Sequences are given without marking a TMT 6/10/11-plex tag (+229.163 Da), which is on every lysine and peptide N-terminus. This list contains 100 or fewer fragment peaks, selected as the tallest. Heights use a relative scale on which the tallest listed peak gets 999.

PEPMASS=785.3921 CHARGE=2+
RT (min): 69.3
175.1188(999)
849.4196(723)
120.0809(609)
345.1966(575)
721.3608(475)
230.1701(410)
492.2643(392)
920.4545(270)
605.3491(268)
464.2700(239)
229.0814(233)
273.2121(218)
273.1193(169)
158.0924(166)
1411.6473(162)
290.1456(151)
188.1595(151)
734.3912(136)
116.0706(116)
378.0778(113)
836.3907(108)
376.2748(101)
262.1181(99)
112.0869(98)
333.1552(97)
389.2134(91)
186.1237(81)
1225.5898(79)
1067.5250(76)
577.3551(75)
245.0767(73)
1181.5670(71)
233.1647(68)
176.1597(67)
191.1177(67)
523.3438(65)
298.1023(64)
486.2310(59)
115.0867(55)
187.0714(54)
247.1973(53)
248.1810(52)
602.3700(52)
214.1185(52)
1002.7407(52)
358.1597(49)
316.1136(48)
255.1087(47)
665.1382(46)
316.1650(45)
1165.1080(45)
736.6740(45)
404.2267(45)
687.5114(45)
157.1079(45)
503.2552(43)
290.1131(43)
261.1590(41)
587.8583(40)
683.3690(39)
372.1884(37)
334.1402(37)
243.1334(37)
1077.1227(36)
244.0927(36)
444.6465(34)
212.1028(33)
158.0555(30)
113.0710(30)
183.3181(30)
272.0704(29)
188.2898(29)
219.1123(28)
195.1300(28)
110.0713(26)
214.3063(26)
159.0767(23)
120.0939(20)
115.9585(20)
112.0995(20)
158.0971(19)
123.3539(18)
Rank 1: DFLEDAFNVN(+0.98)R [very high, 99%]
PTMs: deamidation on N10 | Calculated mass: 1568.7674 Da | Explained intensity: 75% | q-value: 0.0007 | Measured neutral mass: 1568.770 Da | Stretches of unproven order: none
What each peak is:
112.0869,imm R-NH3
120.0809,imm F
157.1079,y1-H2O
158.0924,y1-NH3
159.0767,DA-CO internal
175.1188,y1
186.1237,NV-CO internal
187.0714,DA internal
191.1177,AF-CO internal
214.1185,NV internal
219.1123,AF internal
230.1701,whole tag
233.1647,FL-CO internal
243.1334,LE internal
245.0767,ED internal
261.1590,FL internal
262.1181,FN internal
273.1193,y2-NH3
290.1456,y2
298.1023,EDA-H2O internal
316.1136,EDA internal
333.1552,AFN internal
334.1402,DAF internal
345.1966,b1
358.1597,LED internal
372.1884,y3-NH3
389.2134,y3
464.2700,a2
486.2310,y4-NH3
492.2643,b2
503.2552,y4
577.3551,a3
605.3491,b3
721.3608,y6
734.3912,b4
836.3907,y7
849.4196,b5
920.4545,b6
1067.5250,b7
1181.5670,b8
1225.5898,y10

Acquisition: The specimen is from Lathyrus oleraceus subsp. oleraceus. Recorded for this sample: material: seed protein isolate. Proteins were subjected to digestion with trypsin. Acquired on Q Exactive with HCD.